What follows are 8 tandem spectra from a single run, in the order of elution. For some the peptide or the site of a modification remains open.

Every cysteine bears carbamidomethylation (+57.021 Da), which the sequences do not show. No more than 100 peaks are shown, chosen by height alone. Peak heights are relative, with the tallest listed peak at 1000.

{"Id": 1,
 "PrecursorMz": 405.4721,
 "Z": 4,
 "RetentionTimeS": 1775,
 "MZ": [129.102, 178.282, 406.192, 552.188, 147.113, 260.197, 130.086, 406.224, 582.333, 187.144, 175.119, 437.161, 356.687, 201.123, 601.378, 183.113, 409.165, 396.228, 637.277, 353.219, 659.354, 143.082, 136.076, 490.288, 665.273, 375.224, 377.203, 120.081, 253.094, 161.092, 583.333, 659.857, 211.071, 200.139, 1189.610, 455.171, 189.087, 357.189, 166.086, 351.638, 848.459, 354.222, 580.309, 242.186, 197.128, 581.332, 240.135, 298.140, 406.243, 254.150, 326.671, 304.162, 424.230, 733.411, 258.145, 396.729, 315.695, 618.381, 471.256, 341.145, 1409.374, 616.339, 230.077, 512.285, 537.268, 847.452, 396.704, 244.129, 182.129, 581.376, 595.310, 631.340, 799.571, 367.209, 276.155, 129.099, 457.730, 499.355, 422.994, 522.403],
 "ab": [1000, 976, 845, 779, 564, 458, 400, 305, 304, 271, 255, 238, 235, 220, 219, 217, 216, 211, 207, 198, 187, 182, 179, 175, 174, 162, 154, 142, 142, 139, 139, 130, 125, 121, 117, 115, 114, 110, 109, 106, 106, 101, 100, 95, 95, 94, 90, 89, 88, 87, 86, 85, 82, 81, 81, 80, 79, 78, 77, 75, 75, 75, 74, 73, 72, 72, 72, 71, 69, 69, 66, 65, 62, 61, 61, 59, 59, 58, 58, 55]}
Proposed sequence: STIKDNINDKLTEK (prob. 99%)
Mods: none | Molecular formula: C68H119N19O26 | Mass error: +1.2 ppm | Explained intensity: 25% | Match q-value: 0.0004 | Protein's organism: Homo sapiens
Annotation:
147.113 → y1
276.155 → y2
377.203 → y3
490.288 → y4
618.381 → y5
733.411 → y6
367.209 → y6²⁺
847.452 → y7
424.230 → y7²⁺
1189.610 → y10
595.310 → y10²⁺
659.354 → y11²⁺
189.087 → b2
129.102 → y1-H2O
130.086 → y1-NH3
258.145 → y2-H2O
161.092 → a2
659.857 → y11²⁺ isotope

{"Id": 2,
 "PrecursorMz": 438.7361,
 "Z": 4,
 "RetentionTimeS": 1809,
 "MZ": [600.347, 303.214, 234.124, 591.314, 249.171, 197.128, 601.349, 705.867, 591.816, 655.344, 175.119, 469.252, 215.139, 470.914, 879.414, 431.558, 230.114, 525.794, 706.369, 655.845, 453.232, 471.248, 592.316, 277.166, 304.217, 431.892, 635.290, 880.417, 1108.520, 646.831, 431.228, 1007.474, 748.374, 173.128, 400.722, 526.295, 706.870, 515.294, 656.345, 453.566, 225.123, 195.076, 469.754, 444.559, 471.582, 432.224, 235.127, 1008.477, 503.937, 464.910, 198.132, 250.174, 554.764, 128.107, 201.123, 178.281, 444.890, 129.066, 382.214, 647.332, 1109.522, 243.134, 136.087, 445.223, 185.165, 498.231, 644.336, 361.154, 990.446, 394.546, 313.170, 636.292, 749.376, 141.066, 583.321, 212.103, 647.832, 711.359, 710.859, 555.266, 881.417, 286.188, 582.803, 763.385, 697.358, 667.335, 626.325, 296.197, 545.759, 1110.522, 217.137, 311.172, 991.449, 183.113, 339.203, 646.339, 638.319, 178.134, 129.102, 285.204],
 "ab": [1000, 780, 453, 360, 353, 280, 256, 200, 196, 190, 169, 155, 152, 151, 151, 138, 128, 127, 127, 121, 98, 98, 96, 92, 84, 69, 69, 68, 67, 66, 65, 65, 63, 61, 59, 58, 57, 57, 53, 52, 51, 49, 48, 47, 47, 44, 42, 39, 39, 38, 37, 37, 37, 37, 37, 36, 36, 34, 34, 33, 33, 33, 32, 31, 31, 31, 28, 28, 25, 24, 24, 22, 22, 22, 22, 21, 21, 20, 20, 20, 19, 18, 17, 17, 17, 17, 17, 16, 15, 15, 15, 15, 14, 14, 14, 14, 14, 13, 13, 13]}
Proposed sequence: ELVTQMIHREPDKR (prob. 99%)
Mods: none | Molecular formula: C74H126N24O23S | Mass error: +0.3 ppm | Explained intensity: 48% | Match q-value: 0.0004 | Protein's organism: Homo sapiens
Annotation:
175.119 → y1
303.214 → y2
515.294 → y4
644.336 → y5
400.722 → y6²⁺
469.252 → y7²⁺
313.170 → y7³⁺
525.794 → y8²⁺
591.314 → y9²⁺
394.546 → y9³⁺
655.344 → y10²⁺
705.867 → y11²⁺
470.914 → y11³⁺
503.937 → y12³⁺
243.134 → b2
285.204 → y2-H2O
286.188 → y2-NH3
626.325 → y5-H2O
582.803 → y9-NH3²⁺
646.339 → y10-H2O²⁺
646.831 → y10-NH3²⁺
697.358 → y11-NH3²⁺
225.123 → b2-H2O
215.139 → a2
173.128 → internal VT-CO
183.113 → internal VT-H2O
201.123 → internal VT
212.103 → internal TQ-H2O
230.114 → internal TQ
361.154 → internal TQM
498.231 → internal REPD
304.217 → y2 isotope
469.754 → y7²⁺ isotope
471.248 → y11³⁺ isotope
471.582 → y11³⁺ 2nd isotope
526.295 → y8²⁺ isotope
591.816 → y9²⁺ isotope
592.316 → y9²⁺ 2nd isotope
647.332 → y10-NH3²⁺ isotope
647.832 → y10-NH3²⁺ 2nd isotope
655.845 → y10²⁺ isotope
656.345 → y10²⁺ 2nd isotope
706.369 → y11²⁺ isotope
706.870 → y11²⁺ 2nd isotope

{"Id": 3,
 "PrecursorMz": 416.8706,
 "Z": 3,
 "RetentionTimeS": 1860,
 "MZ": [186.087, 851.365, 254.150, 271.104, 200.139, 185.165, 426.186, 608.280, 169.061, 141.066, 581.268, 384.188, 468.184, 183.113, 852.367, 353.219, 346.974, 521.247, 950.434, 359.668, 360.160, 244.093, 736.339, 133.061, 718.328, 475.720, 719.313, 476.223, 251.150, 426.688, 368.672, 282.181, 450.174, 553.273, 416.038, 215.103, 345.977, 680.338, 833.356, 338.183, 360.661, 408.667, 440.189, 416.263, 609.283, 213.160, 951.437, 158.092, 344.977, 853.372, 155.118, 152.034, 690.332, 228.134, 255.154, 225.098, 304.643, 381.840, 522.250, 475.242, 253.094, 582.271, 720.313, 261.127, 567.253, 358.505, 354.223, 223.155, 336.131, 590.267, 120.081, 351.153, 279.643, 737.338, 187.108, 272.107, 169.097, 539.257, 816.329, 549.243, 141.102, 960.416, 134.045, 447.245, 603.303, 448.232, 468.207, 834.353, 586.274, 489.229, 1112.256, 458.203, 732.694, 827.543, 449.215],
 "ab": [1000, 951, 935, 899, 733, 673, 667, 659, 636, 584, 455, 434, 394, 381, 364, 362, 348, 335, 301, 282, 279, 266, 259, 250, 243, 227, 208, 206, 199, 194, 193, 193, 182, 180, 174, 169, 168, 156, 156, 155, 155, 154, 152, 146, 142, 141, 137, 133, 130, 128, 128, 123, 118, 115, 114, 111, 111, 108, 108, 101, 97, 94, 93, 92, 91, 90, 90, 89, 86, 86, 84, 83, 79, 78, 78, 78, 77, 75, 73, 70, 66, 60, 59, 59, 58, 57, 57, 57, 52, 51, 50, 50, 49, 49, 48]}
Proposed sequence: unknown

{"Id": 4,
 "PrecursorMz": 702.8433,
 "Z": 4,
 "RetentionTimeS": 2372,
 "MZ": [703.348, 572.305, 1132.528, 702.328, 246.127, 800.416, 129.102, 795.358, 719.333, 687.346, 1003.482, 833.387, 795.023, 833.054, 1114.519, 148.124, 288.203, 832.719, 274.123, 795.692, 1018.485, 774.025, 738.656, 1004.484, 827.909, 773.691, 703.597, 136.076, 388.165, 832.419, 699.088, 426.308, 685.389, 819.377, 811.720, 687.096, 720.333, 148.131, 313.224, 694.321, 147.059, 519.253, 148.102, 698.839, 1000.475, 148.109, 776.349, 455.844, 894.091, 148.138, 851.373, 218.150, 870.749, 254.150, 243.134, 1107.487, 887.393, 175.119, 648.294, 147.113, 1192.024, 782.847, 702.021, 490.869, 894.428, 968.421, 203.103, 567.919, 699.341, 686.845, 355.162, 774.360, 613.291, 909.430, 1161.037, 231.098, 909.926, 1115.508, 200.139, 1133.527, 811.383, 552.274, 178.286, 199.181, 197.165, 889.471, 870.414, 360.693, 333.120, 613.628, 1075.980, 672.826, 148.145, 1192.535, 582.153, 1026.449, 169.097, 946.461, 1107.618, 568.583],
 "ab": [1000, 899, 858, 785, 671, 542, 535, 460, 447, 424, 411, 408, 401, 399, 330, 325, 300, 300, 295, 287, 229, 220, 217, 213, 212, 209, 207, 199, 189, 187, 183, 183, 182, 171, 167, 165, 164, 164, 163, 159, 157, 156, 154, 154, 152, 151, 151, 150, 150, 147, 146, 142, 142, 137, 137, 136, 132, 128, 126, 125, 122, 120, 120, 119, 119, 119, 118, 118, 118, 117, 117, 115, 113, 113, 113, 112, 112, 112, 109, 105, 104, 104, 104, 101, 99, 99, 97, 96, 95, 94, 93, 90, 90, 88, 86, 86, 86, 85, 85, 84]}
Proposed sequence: KAIIGLYNYAHEM[Oxidation]THGASDREYPR (prob. 90%)
Mods: oxidation on M13 | Molecular formula: C123H186N36O38S | Mass error: -0.3 ppm | Explained intensity: 26% | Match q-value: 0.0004 | Protein's organism: Homo sapiens
Annotation:
175.119 → y1
360.693 → y5²⁺
782.847 → y13²⁺
851.373 → y14²⁺
567.919 → y14³⁺
968.421 → y16²⁺
1192.024 → y20²⁺
795.023 → y20³⁺
832.719 → y21³⁺
870.414 → y22³⁺
894.091 → y23³⁺
200.139 → b2
313.224 → b3
426.308 → b4
1107.618 → b10
819.377 → y14-CH4SO²⁺
148.109 → b3-H2O²⁺
686.845 → precursor-CH4SO⁴⁺
136.076 → Imm-Y
687.096 → precursor-CH4SO⁴⁺ isotope
687.346 → precursor-CH4SO⁴⁺ 2nd isotope
795.358 → y20³⁺ isotope
795.692 → y20³⁺ 2nd isotope
833.054 → y21³⁺ isotope
833.387 → y21³⁺ 2nd isotope
870.749 → y22³⁺ isotope
894.428 → y23³⁺ isotope
1192.535 → y20²⁺ isotope

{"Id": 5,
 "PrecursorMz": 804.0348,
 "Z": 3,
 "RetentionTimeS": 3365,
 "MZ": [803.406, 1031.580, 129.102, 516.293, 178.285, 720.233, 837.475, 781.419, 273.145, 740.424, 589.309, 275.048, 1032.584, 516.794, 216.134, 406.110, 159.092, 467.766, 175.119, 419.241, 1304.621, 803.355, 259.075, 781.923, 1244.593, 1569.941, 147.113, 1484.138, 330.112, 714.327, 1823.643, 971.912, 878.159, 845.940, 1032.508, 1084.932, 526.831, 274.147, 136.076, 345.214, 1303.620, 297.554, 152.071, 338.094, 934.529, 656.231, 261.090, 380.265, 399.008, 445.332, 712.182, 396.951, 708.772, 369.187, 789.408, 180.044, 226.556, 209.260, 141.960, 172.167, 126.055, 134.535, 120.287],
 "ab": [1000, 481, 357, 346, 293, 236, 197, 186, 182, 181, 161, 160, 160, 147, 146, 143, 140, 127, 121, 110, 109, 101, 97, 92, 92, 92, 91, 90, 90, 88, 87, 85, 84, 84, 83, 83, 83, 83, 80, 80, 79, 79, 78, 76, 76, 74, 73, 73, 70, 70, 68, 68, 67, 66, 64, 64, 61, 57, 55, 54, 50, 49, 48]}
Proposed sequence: [Gln->pyro-Glu]-QM[Oxidation]M[Oxidation]ENAEWESKPPPPGWRPK (prob. 90%)
Mods: cyclisation to pyroglutamate on the N-terminus, oxidation on M2 and oxidation on M3 | Molecular formula: C107H156N28O32S2 | Mass error: -2.3 ppm | Explained intensity: 41% | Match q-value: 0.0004 | Protein's organism: Homo sapiens
Annotation:
147.113 → y1
740.424 → y6
837.475 → y7
419.241 → y7²⁺
934.529 → y8
467.766 → y8²⁺
1031.580 → y9
516.293 → y9²⁺
781.419 → y13²⁺
845.940 → y14²⁺
259.075 → b2
406.110 → b3
720.233 → b6
129.102 → y1-H2O
656.231 → b6-CH4SO
159.092 → Imm-W
516.794 → y9²⁺ isotope
781.923 → y13²⁺ isotope
1032.584 → y9 isotope

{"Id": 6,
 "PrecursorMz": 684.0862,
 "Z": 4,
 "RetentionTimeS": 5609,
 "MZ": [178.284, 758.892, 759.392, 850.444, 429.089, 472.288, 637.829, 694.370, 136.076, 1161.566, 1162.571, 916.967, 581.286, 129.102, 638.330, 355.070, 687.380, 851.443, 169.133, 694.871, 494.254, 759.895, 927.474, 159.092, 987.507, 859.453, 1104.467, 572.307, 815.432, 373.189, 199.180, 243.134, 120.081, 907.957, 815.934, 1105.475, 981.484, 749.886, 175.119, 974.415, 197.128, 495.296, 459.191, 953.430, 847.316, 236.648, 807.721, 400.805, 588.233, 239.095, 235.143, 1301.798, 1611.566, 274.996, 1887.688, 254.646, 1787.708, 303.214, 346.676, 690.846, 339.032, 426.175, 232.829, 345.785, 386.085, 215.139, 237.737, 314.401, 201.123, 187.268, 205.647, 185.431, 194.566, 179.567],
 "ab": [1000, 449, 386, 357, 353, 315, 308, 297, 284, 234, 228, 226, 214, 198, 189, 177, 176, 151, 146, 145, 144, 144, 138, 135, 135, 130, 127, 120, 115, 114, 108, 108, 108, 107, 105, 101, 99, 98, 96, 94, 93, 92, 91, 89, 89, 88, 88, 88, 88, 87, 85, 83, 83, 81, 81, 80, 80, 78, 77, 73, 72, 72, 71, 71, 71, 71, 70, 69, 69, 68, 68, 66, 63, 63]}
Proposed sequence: WKPM[Oxidation]DVEDSLELLSSHYTNPTVR (prob. 90%)
Mods: oxidation on M4 | Molecular formula: C120H185N31O40S | Mass error: +1.5 ppm | Explained intensity: 50% | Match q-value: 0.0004 | Protein's organism: Homo sapiens
Annotation:
175.119 → y1
472.288 → y4
236.648 → y4²⁺
687.380 → y6
850.444 → y7
987.507 → y8
494.254 → y8²⁺
1161.566 → y10
581.286 → y10²⁺
637.829 → y11²⁺
694.370 → y12²⁺
758.892 → y13²⁺
815.432 → y14²⁺
1104.467 → b9
749.886 → y13-H2O²⁺
907.957 → y16-NH3²⁺
373.189 → internal KPM[Oxidation]
459.191 → internal PM[Oxidation]DV
588.233 → internal PM[Oxidation]DVE
136.076 → Imm-Y
159.092 → Imm-W
638.330 → y11²⁺ isotope
694.871 → y12²⁺ isotope
759.392 → y13²⁺ isotope
759.895 → y13²⁺ 2nd isotope
815.934 → y14²⁺ isotope
851.443 → y7 isotope
1105.475 → b9 isotope
1162.571 → y10 isotope

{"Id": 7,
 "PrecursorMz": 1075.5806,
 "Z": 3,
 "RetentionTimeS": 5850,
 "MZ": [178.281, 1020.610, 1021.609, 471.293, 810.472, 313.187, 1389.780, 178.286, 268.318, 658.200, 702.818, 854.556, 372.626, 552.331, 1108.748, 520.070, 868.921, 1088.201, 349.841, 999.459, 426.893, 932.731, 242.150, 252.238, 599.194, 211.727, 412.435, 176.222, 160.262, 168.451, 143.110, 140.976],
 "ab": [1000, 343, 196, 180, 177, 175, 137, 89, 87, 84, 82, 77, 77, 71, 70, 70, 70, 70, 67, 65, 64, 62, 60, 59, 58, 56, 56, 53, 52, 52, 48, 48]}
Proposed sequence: no peptide assigned

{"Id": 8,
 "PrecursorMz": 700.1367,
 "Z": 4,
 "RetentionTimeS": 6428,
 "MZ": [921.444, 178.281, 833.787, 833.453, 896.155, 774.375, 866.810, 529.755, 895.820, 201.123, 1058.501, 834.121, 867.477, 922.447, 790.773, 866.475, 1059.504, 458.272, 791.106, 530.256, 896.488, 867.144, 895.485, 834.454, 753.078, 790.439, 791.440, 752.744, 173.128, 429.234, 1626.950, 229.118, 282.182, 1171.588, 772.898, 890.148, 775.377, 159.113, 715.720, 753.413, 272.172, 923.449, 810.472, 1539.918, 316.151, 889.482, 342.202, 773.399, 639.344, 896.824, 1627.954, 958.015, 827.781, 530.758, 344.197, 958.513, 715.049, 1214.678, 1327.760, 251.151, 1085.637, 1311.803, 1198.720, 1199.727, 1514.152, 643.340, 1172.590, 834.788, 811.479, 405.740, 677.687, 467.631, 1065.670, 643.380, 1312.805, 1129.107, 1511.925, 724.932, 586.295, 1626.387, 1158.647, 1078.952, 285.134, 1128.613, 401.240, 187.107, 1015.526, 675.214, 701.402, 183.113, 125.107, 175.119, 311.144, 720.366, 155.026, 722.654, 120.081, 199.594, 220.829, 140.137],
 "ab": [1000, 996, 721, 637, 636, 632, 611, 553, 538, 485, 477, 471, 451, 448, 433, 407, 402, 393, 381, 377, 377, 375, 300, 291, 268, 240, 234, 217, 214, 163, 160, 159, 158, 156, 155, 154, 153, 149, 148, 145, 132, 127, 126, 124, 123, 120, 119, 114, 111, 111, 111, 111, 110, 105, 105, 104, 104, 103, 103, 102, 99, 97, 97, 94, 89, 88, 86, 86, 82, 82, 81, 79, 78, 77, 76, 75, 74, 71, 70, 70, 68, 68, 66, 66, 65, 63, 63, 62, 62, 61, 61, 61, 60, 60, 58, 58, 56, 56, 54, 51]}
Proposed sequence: LSVEILLDRITPYLLHFSNDSVPR (prob. 99%)
Mods: none | Molecular formula: C128H205N33O37 | Mass error: +0.1 ppm | Explained intensity: 78% | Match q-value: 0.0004 | Protein's organism: Homo sapiens
Annotation:
175.119 → y1
272.172 → y2
458.272 → y4
774.375 → y7
921.444 → y8
1058.501 → y9
529.755 → y9²⁺
1171.588 → y10
586.295 → y10²⁺
772.898 → y13²⁺
958.015 → y16²⁺
1015.526 → y17²⁺
715.049 → y18³⁺
1128.613 → y19²⁺
752.744 → y19³⁺
790.439 → y20³⁺
833.453 → y21³⁺
866.475 → y22³⁺
895.485 → y23³⁺
201.123 → b2
429.234 → b4
1626.950 → b14
183.113 → b2-H2O
282.182 → b3-H2O
173.128 → a2
401.240 → a4
159.113 → internal SV-CO
187.107 → internal SV
229.118 → internal VE
251.151 → internal LH
285.134 → internal HF
316.151 → internal SVE
342.202 → internal VEI
120.081 → Imm-F
530.256 → y9²⁺ isotope
530.758 → y9²⁺ 2nd isotope
753.078 → y19³⁺ isotope
753.413 → y19³⁺ 2nd isotope
773.399 → y13²⁺ isotope
775.377 → y7 isotope
790.773 → y20³⁺ isotope
791.106 → y20³⁺ 2nd isotope
791.440 → y20³⁺ 3rd isotope
833.787 → y21³⁺ isotope
834.121 → y21³⁺ 2nd isotope
834.454 → y21³⁺ 3rd isotope
866.810 → y22³⁺ isotope
867.144 → y22³⁺ 2nd isotope
867.477 → y22³⁺ 3rd isotope
895.820 → y23³⁺ isotope
896.155 → y23³⁺ 2nd isotope
896.488 → y23³⁺ 3rd isotope
922.447 → y8 isotope
923.449 → y8 2nd isotope
958.513 → y16²⁺ isotope
1059.504 → y9 isotope
1129.107 → y19²⁺ isotope
1172.590 → y10 isotope
1627.954 → b14 isotope

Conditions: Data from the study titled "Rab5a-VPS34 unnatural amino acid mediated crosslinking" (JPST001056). Biological source: Homo sapiens. The study maps where GTP-bound Rab5a binds the human VPS34 lipid kinase complex II, using a Rab5a mutant carrying the crosslinking unnatural amino acid BrCO6K at position 84. Purified VPS34 alone or complex II was incubated with Rab5a-GTP-BrCO6K. The crosslinked gel band near 126 kDa from each reaction was analysed by LC-MS/MS to identify crosslinked residues. Recorded for this sample: material: SDS-PAGE gel band of crosslinked product (~126 kDa); treatment: crosslinking with Rab5a(Q79L)-GTP carrying BrCO6K at position 84; crosslinking partner: VPS34 complex II. Enzymatic digestion was performed using trypsin. The instrument was Orbitrap Fusion Lumos.